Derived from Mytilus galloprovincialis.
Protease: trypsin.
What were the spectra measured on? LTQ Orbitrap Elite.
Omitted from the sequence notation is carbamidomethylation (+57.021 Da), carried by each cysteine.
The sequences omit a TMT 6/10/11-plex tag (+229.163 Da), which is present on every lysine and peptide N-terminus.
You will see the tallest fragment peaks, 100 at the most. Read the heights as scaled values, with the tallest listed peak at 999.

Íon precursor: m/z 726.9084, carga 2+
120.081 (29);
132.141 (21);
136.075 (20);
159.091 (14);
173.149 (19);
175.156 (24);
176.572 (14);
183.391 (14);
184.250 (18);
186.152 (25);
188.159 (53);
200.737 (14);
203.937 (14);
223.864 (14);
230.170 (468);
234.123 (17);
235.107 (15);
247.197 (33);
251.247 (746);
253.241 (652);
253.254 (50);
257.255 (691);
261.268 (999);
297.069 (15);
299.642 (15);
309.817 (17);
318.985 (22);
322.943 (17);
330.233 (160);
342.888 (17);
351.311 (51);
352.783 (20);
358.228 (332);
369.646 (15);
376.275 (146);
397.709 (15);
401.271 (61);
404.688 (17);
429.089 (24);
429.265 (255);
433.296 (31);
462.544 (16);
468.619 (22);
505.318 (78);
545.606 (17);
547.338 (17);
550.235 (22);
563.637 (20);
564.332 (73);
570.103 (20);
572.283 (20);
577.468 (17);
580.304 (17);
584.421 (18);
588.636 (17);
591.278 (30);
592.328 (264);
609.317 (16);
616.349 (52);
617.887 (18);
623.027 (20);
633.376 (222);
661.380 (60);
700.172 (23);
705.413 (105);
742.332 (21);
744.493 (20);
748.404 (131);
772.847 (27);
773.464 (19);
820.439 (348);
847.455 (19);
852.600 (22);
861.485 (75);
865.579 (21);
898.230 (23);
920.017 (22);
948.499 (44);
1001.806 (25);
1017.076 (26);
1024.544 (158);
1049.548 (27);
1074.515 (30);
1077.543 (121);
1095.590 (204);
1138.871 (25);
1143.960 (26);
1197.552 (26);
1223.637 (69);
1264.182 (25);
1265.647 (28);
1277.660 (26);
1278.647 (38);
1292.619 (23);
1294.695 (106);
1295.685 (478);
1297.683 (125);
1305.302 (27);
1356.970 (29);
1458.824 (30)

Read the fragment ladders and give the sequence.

The neutral mass is 1451.802 Da for the 2+ precursor at m/z 726.9084.

The y ladder begins at 19.018 (water plus a proton) and is read from the C-terminus:
y1 376.275: +357.257 = K(+229.16)
y2 505.318: +129.043 = E
y3 633.376: +128.058 = Q
y4 748.404: +115.028 = D
y5 861.485: +113.081 = L/I
y6 1024.544: +163.059 = Y
y7 1095.590: +71.046 = A
From the final y ion to the whole peptide (MH+): 357.22 = Q with the terminal +229.16

b ladder, read from the N-terminal end, beginning with a proton (1.007):
b1 358.228: +357.221 = Q with the terminal +229.16
b2 429.265: +71.037 = A
b3 592.328: +163.063 = Y
b4 705.413: +113.085 = L/I
b5 820.439: +115.026 = D
b6 948.499: +128.060 = Q
b7 1077.543: +129.044 = E
From the final b ion to the whole peptide (MH+ minus water): 357.26 = K(+229.16)

Spectrum assigned to QAYIDQEK (calc. 1451.803 Da). Telling L from I takes more than these masses.

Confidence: high, 99%
Interpreted peaks: imm(Y) (136.075), intact tag (230.170), a(1) (330.233), b(1) (358.228), y(1) (376.275), a(2) (401.271), b(2) (429.265), y(2) (505.318), a(3) (564.332), b(3) (592.328), y(3)-NH3 (616.349), y(3) (633.376), b(4) (705.413), y(4) (748.404), b(5) (820.439), y(5) (861.485), b(6) (948.499), y(6) (1024.544), a(7) (1049.548), b(7) (1077.543), y(7) (1095.590)